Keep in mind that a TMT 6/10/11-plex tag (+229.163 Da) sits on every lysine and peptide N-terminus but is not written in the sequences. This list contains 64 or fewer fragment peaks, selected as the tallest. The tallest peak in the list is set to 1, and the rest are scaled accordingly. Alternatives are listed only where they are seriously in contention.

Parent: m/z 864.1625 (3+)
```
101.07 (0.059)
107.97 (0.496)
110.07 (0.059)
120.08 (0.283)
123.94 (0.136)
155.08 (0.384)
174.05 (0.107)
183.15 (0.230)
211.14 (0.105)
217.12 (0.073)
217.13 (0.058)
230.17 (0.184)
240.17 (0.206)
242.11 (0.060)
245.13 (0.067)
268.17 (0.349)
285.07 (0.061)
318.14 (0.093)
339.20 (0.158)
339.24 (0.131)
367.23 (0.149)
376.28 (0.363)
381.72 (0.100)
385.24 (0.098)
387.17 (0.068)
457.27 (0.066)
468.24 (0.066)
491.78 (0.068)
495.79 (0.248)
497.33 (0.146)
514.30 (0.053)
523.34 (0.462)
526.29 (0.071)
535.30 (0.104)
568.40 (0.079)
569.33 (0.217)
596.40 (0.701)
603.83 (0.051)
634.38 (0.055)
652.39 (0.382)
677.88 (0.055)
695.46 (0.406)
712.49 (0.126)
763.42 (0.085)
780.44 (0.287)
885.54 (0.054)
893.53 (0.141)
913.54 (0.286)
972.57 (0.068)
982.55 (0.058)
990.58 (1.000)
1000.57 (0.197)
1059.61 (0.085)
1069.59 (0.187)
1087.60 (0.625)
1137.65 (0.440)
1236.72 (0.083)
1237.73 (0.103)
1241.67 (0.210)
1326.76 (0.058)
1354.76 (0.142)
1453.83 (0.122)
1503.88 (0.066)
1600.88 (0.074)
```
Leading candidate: GPLVVW(diox)SSPGLVFPLQEFK
Estimated confidence: 90%
Runners-up: none
Precursor mass error: +1.7 ppm
Share of listed intensity explained: 83%
Cleavages seen: 15 of 18
Source protein: Carnitine O-acetyltransferase (A0A3S7SHI6)
Location: 120-138
Observed mass: 2589.466 Da
Order not shown by the fragments: G1-L3, P9-G10
Peak identities: Q immonium 101.07 | F immonium 120.08 | int PG 155.08 | int PL-CO 183.15 | int PL 211.14 | int FP-CO 217.13 | cleaved tag 230.17 | int SPG 242.11 | int FP 245.13 | int PGL 268.17 | int VW(diox) 318.14 | int PLQ 339.20 | int PGLV 367.23 | y1 376.28 | y4-H2O²⁺ 381.72 | int PLQE 468.24 | y6²⁺ 495.79 | b3 497.33 | int PGLVF 514.30 | y2 523.34 | a4 568.40 | y7²⁺ 569.33 | b4 596.40 | y3-H2O 634.38 | y3 652.39 | b5 695.46 | y4-NH3 763.42 | y4 780.44 | a6 885.54 | y5 893.53 | b6 913.54 | y6-H2O 972.57 | b7-H2O 982.55 | y6 990.58 | b7 1000.57 | a8 1059.61 | b8-H2O 1069.59 | b8 1087.60 | y7 1137.65 | y8 1236.72 | y8 isotope 1237.73 | b10 1241.67 | a11 1326.76 | b11 1354.76 | b12 1453.83 | y11 1503.88 | b13 1600.88

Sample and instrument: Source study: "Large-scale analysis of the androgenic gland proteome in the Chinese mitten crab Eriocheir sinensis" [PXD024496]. In terms of species, the sample is from Eriocheir sinensis. Proteins were subjected to digestion with trypsin. Run on Q Exactive HF, fragmented with HCD.